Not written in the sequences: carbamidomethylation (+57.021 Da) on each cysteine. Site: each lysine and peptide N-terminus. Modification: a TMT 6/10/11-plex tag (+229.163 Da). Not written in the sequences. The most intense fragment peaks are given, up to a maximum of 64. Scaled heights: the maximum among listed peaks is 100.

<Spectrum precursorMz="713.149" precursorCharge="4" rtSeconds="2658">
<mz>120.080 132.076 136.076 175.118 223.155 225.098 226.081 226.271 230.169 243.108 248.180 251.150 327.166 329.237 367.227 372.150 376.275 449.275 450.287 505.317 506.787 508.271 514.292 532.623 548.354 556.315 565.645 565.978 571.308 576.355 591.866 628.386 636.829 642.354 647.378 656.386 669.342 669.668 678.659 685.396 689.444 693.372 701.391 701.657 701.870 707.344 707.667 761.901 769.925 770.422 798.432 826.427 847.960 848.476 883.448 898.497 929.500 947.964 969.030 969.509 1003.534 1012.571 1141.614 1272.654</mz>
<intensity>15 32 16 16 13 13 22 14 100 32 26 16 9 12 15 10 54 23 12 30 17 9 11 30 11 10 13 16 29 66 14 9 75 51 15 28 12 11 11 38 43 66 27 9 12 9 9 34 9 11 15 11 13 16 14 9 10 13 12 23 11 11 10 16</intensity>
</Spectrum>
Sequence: VAVEWDKDHGVLESHLAEK 99%
Monoisotopic mass: 2848.5692 Da; Share of listed intensity explained: 36%; Bond coverage: 12 of 18; Protein's organism: Homo sapiens; Measured neutral mass: 2848.567 Da; Residues whose order the peaks leave open: A2-E4, W5-D6, K7-D8, L12-E13, S14-H15
Fragment assignments:
- whole tag, 230.169
- b1, 329.237
- y1, 376.275
- y2, 505.317
- b10^3+, 532.623
- b11^3+, 565.645
- b11^3+ isotope, 565.978
- y3, 576.355
- b4, 628.386
- y10-H2O^2+, 647.378
- y4, 689.444
- b8^2+, 701.391
- b9^2+, 769.925
- b9^2+ isotope, 770.422
- b10^2+, 798.432
- b11^2+, 847.960
- b6, 929.500
- b13^2+, 969.030
- b14-H2O^2+, 1003.534

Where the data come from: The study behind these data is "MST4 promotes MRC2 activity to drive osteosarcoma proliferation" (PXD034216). The sample is from Homo sapiens. Proteins were cut into peptides with trypsin. Measured on Orbitrap Fusion (HCD).